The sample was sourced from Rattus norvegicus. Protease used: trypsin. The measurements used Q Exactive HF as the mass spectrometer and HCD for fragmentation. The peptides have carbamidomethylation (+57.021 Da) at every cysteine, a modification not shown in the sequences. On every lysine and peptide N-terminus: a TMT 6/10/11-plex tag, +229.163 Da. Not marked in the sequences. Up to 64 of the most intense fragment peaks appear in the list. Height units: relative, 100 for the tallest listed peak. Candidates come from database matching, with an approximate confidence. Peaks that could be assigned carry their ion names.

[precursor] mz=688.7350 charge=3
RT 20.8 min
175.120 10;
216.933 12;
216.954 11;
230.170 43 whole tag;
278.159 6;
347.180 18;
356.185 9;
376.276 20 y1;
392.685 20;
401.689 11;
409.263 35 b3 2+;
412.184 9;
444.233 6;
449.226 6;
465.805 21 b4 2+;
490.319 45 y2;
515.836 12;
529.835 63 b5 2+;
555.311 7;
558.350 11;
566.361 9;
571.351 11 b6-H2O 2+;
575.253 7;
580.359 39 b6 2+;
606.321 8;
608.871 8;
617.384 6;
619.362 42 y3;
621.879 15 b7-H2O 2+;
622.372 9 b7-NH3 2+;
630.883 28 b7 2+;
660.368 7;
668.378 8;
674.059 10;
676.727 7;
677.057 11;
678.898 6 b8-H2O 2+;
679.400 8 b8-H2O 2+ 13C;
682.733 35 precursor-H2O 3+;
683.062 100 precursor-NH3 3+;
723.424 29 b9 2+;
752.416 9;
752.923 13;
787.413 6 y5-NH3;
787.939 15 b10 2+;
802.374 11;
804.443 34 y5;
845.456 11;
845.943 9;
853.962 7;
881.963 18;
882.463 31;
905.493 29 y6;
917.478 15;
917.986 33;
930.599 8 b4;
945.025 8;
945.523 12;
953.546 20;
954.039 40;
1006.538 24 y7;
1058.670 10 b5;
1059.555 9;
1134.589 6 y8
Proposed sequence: KTELQTTNAENK [0.99]
Precursor mass error: +0.0 ppm
Explained intensity: 59%
Cleavages seen: 8 of 11
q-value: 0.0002